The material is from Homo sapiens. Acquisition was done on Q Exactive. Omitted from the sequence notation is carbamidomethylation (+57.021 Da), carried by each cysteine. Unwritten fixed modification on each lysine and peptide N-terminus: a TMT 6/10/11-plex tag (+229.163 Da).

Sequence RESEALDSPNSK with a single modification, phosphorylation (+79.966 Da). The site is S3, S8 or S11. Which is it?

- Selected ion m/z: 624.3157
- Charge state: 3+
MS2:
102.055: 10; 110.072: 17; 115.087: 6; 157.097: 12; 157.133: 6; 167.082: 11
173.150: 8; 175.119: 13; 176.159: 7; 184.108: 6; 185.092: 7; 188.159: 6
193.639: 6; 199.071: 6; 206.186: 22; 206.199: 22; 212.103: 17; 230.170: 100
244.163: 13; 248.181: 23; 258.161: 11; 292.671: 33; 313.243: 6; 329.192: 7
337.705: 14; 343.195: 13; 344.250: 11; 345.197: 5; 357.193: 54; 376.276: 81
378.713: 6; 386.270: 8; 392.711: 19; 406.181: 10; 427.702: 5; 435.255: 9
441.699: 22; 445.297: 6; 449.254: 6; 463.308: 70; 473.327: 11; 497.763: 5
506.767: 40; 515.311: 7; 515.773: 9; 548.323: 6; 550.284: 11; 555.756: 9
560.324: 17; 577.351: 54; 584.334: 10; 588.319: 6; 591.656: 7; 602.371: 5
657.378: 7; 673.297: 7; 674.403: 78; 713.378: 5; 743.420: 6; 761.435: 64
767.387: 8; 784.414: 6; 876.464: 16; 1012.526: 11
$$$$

Placement on S3 fits b5^2 at 441.699, y5 at 761.435 and y6 at 876.464; placement on S8 does not. Checked against y2 at 463.308, y4 at 674.403 and y5 at 761.435: S3 fits, no fit for S11. The site is S3, and the peptide is written RES[Phospho]EALDSPNSK.

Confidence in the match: 0.99
Fragment ions:
376.276 y1
463.308 y2
577.351 y3
674.403 y4
337.705 y4^2
761.435 y5
876.464 y6
386.270 b1
193.639 b1^2
515.311 b2
258.161 b2^2
406.181 b4^2
441.699 b5^2
555.756 b7^2
445.297 y2-18
560.324 y3-17
657.378 y4-17
329.192 y4-17^2
743.420 y5-18
584.334 b3-98
292.671 b3-98^2
713.378 b4-98
357.193 b4-98^2
784.414 b5-98
392.711 b5-98^2
449.254 b6-98^2
1012.526 b7-98
506.767 b7-98^2
550.284 b8-98^2
591.656 precursor-98^3
157.097 int(SP-28)
167.082 int(SP-18)
184.108 int(PN-28)
185.092 int(SP)
212.103 int(PN)
102.055 imm E
230.170 intact tag